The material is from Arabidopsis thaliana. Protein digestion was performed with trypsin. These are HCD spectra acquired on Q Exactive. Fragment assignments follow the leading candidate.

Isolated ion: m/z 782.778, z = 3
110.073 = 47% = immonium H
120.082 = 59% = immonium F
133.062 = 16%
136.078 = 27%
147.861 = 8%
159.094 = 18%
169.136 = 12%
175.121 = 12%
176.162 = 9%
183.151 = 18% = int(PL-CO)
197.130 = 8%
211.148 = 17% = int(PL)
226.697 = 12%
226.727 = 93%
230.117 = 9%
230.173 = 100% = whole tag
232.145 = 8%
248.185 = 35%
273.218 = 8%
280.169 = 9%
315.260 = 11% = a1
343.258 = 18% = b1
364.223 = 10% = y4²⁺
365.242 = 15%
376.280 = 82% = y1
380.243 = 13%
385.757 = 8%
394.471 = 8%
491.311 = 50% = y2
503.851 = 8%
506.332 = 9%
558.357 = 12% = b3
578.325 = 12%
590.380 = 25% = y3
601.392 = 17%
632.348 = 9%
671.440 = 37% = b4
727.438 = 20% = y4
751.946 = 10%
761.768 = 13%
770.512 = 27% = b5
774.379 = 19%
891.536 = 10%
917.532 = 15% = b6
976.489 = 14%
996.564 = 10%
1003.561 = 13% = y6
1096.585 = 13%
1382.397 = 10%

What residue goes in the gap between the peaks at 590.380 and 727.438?
For a gap of 137.058, the match is histidine (H), with residue mass 137.059.

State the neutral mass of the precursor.
From (m/z − 1.00728) × 3 we get 2345.312 Da.

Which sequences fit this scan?
1. [TMT6plex]-LQSIVM[Oxidation]PLSEFEHVDK[TMT6plex] (prob. 0.99)